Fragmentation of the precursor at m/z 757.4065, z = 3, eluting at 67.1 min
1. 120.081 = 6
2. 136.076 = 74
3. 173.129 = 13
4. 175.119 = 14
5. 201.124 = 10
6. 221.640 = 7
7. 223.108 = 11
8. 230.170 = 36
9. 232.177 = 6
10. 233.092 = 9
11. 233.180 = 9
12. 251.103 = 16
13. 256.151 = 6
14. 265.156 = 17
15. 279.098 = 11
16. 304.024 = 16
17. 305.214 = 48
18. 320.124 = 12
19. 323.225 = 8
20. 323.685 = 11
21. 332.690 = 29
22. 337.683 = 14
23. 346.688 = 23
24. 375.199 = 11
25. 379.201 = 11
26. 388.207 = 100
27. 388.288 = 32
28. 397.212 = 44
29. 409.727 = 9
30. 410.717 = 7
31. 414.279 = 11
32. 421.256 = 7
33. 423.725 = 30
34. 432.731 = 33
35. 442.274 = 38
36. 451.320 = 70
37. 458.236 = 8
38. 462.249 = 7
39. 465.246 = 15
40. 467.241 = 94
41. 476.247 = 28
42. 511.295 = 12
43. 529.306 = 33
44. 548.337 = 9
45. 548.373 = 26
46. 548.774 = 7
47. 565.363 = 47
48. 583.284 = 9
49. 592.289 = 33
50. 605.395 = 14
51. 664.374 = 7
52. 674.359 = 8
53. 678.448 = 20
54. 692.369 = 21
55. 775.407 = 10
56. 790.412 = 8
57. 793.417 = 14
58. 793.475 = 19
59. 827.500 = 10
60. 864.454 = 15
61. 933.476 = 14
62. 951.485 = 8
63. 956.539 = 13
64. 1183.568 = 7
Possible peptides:
- (tmtpro)-HSYTASYSIYDLNK(tmtpro): near certain
Mods: a TMTpro tag on the N-terminus and a TMTpro tag on K14; Precursor mass error: +4.4 ppm; Backbone bonds with an ion: 11 of 13; Precursor neutral mass: 2269.198 Da; Order taken from the database: Y7-I9
Fragment ions:
451.320	y1
565.363	y2
678.448	y3
793.475	y4
956.539	y5
442.274	b1
221.640	b1 2+
529.306	b2
265.156	b2 2+
692.369	b3
346.688	b3 2+
793.417	b4
397.212	b4 2+
864.454	b5
432.731	b5 2+
951.485	b6
476.247	b6 2+
548.337	y2-NH3
511.295	b2-H2O
256.151	b2-H2O 2+
674.359	b3-H2O
337.683	b3-H2O 2+
775.407	b4-H2O
388.207	b4-H2O 2+
423.725	b5-H2O 2+
933.476	b6-H2O
467.241	b6-H2O 2+
548.774	b7-H2O 2+
1183.568	b8-H2O
592.289	b8-H2O 2+
414.279	a1
664.374	a3
173.129	SI-CO internal
201.124	SI internal
223.108	SY-CO internal
233.092	SY-H2O internal
251.103	SY internal
279.098	YD internal
136.076	immonium Y
305.214	whole tag

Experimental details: This one is from Rattus norvegicus. The sample: strain: Wistar (RjHan:WI), male; material: liver; fraction: 1. Peptides were produced with trypsin as the protease. Run on Q Exactive HF, fragmented with HCD.